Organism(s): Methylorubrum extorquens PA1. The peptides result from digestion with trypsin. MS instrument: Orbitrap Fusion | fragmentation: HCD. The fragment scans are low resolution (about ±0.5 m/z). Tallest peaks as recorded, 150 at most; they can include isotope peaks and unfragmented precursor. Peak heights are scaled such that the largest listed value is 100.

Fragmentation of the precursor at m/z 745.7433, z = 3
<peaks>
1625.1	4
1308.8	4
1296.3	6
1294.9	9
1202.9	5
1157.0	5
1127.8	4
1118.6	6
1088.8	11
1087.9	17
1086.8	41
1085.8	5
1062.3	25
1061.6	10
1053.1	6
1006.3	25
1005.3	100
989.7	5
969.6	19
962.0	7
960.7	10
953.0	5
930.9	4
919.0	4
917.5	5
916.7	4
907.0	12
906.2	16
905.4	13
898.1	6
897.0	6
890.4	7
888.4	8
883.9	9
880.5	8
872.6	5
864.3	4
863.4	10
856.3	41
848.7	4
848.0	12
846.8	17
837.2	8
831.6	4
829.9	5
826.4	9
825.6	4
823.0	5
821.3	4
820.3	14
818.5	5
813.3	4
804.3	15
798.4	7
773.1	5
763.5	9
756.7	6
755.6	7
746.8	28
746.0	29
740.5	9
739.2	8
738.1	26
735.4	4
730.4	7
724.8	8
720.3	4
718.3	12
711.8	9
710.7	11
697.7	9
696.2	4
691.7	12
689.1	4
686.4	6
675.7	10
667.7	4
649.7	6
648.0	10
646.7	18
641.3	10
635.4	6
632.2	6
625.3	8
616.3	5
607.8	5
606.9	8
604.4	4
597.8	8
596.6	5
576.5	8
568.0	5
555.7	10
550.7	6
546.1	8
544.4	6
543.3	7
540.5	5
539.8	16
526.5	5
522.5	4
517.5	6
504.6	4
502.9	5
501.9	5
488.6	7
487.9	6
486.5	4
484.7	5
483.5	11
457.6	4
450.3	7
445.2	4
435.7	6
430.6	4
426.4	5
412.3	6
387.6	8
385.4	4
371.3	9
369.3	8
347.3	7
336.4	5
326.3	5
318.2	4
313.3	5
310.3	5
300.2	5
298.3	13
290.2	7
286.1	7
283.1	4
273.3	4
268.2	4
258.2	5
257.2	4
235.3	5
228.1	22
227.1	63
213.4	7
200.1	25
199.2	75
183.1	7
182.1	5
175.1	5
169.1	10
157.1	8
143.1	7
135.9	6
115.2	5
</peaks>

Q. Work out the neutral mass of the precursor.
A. 2234.208 Da, i.e. (m/z − 1.00728) × 3.

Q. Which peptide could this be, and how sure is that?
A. ILAQVAESEHAPFINEVVLR
Probability correct: 0.99

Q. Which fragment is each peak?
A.
1005.3 → y18 2+
199.2 → a2
227.1 → b2
1086.8 → y9
856.3 → y15 2+
969.6 → y17 2+
1087.9 → y9 13C
539.8 → b10 2+
820.3 → y14 2+
298.3 → b3
905.4 → y16 2+
648.0 → y11 2+
960.7 → y17-H2O 2+
1061.6 → y19 2+
697.7 → b13 2+
1294.9 → y11
175.1 → y1
989.7 → y8
486.5 → y4